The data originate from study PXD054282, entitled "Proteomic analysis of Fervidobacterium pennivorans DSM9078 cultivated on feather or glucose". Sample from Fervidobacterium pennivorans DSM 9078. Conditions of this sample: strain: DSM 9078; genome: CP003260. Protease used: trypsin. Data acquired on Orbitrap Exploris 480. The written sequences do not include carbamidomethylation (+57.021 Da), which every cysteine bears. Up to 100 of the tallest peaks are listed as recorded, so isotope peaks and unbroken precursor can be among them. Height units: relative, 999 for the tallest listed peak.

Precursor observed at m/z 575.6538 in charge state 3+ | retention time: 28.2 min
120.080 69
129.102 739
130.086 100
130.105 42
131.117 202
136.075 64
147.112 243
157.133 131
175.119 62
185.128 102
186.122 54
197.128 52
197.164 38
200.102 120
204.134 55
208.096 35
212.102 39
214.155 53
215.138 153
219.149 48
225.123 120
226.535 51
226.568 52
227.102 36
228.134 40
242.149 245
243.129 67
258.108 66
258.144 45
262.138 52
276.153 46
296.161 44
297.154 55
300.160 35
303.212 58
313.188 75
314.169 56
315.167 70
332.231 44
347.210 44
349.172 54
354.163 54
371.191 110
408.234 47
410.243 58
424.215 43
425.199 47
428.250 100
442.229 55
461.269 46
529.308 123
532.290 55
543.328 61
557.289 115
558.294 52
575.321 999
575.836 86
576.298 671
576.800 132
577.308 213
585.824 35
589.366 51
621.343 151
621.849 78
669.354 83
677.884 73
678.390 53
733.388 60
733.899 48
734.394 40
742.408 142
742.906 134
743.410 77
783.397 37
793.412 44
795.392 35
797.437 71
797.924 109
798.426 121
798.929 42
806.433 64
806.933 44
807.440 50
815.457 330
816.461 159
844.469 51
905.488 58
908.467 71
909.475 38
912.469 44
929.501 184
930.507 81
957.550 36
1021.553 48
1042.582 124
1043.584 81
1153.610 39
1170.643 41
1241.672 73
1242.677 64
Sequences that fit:
1) IQEIAQLNPEKEGKK	confident
Calculated monoisotopic mass: 1723.9468 Da
Precursor error: -4.2 ppm
Explained intensity: 47%
Backbone bonds with an ion: 12 of 14
Source protein: ABC-type multidrug transport system, ATPase and permease component (Ferpe_1073, H9UCD6)
Location: 308-322
Species: Fervidobacterium pennivorans
Observed mass: 1723.940 Da
What each peak is: 129.10 y1-H2O, 130.09 y1-NH3, 130.11 y1-H2O isotope, 147.11 y1, 214.16 a2, 225.12 b2-NH3, 242.15 b2, 296.16 int EIA-H2O, 297.15 int KEG-H2O, 313.19 int IAQ, 314.17 int EIA, 315.17 int KEG, 332.23 y3, 354.16 b3-NH3, 371.19 b3, 408.23 y7++, 442.23 int QEIA, 461.27 y4, 585.82 y10++, 589.37 y5, 621.34 y11++, 621.85 y11++ isotope, 669.35 int PEKEGK, 677.88 y12++, 678.39 y12++ isotope, 733.90 y13-NH3++, 742.41 y13++, 742.91 y13++ isotope, 743.41 y13++ 2nd isotope, 797.92 y14-NH3++, 798.43 y7-NH3, 806.43 y14++, 806.93 y14++ isotope, 807.44 y14++ 2nd isotope, 815.46 y7, 816.46 y7 isotope, 912.47 y8-NH3, 929.50 y8, 930.51 y8 isotope, 1042.58 y9, 1043.58 y9 isotope, 1153.61 y10-NH3, 1170.64 y10, 1241.67 y11, 1242.68 y11 isotope